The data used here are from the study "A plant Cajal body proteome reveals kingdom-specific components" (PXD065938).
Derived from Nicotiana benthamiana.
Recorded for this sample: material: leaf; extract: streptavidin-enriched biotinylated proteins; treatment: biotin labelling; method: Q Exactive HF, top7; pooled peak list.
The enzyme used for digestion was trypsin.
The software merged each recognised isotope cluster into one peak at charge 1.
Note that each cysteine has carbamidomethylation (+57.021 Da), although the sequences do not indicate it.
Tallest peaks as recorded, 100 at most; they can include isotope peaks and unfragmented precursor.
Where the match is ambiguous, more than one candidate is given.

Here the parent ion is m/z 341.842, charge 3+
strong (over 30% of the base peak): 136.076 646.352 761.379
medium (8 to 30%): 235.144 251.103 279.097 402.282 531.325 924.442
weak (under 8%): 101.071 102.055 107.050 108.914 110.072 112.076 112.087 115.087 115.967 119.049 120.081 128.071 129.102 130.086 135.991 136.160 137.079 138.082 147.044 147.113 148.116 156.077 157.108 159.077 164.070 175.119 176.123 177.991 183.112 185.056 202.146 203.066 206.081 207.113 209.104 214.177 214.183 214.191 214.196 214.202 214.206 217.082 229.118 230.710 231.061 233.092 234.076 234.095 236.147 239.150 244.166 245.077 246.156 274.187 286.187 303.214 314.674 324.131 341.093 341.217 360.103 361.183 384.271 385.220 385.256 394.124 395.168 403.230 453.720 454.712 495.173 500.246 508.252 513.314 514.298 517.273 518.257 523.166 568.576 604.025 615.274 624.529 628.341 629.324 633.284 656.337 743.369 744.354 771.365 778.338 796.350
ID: VYDDEVRK
Assignment confidence: 99%
Formula: C44H70N12O16; Explained intensity: 80%; Bond coverage: 7 of 7; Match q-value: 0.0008; Precursor neutral mass: 1022.504 Da; Residues the ladder does not order: none
Peak annotations: 147.113: y1 | 303.214: y2 | 402.282: y3 | 531.325: y4 | 646.352: y5 | 761.379: y6 | 924.442: y7 | 129.102: y1-H2O | 130.086: y1-NH3 | 286.187: y2-NH3 | 384.271: y3-H2O | 385.256: y3-NH3 | 513.314: y4-H2O | 514.298: y4-NH3 | 628.341: y5-H2O | 629.324: y5-NH3 | 314.674: y5-H2O++ | 743.369: y6-H2O | 744.354: y6-NH3 | 453.720: y7-H2O++ | 235.144: a2 | 203.066: internal-DD-CO | 217.082: internal-DE-CO | 229.118: internal-EV | 231.061: internal-DD | 245.077: internal-DE | 251.103: internal-YD-CO | 279.097: internal-YD | 360.103: internal-DDE | 385.220: internal-EVR | 394.124: internal-YDD | 500.246: internal-DEVR | 523.166: internal-YDDE | 102.055: immonium E | 112.087: immonium R-NH3 | 136.076: immonium Y | 137.079: immonium Y iso1 | 138.082: immonium Y iso2 | 148.116: y1 iso1 | 236.147: a2 iso1